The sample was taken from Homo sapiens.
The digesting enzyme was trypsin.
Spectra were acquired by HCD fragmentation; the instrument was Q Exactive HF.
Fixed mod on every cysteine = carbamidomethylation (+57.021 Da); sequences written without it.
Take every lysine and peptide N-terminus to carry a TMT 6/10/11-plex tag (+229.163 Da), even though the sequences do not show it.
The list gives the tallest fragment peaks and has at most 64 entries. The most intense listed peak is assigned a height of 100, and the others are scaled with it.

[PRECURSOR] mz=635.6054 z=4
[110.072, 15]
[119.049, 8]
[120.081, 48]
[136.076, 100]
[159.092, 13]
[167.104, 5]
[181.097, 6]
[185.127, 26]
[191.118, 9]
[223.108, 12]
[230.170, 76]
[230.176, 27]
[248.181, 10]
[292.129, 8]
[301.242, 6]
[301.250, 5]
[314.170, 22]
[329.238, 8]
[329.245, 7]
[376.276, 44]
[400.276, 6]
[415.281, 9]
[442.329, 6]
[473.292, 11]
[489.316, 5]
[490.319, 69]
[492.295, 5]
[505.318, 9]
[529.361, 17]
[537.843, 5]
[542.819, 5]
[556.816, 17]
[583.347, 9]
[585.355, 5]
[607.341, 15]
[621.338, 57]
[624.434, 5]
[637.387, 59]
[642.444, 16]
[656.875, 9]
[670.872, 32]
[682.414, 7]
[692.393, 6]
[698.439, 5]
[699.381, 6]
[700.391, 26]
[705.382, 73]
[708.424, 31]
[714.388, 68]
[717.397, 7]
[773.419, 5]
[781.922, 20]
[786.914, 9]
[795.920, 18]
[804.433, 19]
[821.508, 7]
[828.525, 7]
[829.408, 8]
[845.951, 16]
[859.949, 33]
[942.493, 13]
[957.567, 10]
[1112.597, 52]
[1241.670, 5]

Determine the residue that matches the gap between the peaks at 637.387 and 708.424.
The distance between the peaks is 71.037, which fits the residue mass of alanine (A), 71.037.

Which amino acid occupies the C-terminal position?
It is lysine (K).

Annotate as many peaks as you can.
y1 376.276
y2 490.319
y3 637.387
y4 708.424
y5 821.508
b1 329.238
b2 400.276
b4 585.355
b5 698.439
b7²⁺ 492.295
b8²⁺ 556.816
b9 1241.670
b9²⁺ 621.338
b10²⁺ 670.872
b11²⁺ 714.388
b12²⁺ 795.920
b13²⁺ 859.949
y2-NH3 473.292
b11-H2O²⁺ 705.382
b12-H2O²⁺ 786.914
a1 301.242
int LA 185.127
int YQ 292.129
imm. F 120.081
imm. Y 136.076
whole tag 230.170

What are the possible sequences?
VAQGIREEEVSYQLAFNK
Estimated confidence: almost certain, 99%
Close rivals: n/a

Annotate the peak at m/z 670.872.
m/z 670.872 is labelled b10²⁺, which refers to the first 10 residues (VAQGIREEEV), charge 2+.

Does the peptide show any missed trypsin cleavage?
1, after R6.